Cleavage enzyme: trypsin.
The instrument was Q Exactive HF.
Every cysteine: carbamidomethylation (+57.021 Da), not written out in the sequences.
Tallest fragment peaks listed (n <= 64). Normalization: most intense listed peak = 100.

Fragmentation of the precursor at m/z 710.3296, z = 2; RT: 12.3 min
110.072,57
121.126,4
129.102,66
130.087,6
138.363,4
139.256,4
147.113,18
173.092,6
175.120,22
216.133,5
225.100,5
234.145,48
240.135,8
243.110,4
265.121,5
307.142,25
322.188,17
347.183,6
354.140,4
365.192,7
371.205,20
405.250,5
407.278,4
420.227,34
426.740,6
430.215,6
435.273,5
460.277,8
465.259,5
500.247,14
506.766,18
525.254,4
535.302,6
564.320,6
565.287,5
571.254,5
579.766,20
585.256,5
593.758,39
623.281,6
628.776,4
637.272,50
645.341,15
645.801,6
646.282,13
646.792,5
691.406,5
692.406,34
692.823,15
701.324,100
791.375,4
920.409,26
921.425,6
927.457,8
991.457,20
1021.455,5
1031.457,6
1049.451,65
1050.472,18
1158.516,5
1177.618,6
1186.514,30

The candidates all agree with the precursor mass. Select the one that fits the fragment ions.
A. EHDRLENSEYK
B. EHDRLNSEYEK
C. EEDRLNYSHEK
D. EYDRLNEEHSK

Answer: D
Match counts for b and y ions: 3 for A, 3 for B, 5 for C and 12 for D.

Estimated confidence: 0.99
Annotated peaks: 110.072 [imm. H], 129.102 [y1-H2O], 130.087 [y1-NH3], 147.113 [y1], 216.133 [y2-H2O], 225.100 [HS internal], 234.145 [y2], 265.121 [a2], 354.140 [EHS internal], 371.205 [y3], 500.247 [y4], 506.766 [y8(2+)], 585.256 [b9-NH3(2+)], 593.758 [b9(2+)], 637.272 [b10(2+)], 645.801 [y10(2+)], 701.324 [parent-H2O(2+)], 791.375 [b6], 920.409 [b7], 1021.455 [a8], 1031.457 [b8-H2O], 1049.451 [b8], 1158.516 [a9], 1186.514 [b9]